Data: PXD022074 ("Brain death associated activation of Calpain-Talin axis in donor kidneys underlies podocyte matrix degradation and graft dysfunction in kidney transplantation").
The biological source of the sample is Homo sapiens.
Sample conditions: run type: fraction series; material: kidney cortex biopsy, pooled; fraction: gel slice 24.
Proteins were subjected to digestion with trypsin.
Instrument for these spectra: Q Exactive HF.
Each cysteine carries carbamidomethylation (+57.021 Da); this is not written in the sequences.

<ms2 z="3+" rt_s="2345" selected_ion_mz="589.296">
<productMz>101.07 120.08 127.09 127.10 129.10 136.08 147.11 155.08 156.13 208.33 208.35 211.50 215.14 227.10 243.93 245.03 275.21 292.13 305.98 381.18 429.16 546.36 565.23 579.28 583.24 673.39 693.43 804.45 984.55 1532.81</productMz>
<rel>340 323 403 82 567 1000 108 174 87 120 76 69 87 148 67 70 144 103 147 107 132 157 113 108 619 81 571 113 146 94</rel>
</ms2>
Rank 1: (+26.02)-AGPESDAQYQFTGIKK
Chance of being right: 0.90
Monoisotopic mass: 1764.8683 Da | Share of listed intensity explained: 83% | Backbone bonds with an ion: 8 of 15 | From protein: ATP synthase F(0) complex subunit k, mitochondrial (ATP5MK, Q96IX5) | Measured neutral mass: 1764.866 Da | Order taken from the database: A1-G2, P3-E4, S5-D6, A7-Q8, Y9-Q10, T12-I14
Peak assignments:
101.07 immonium Q
120.08 immonium F
127.09 a2
129.10 y1-H2O
136.08 immonium Y
147.11 y1
155.08 b2
227.10 int PE
275.21 y2
292.13 int QY
381.18 b4
429.16 int PESD
546.36 y5
565.23 b6-H2O
583.24 b6
693.43 y6
804.45 y7-NH3
984.55 y8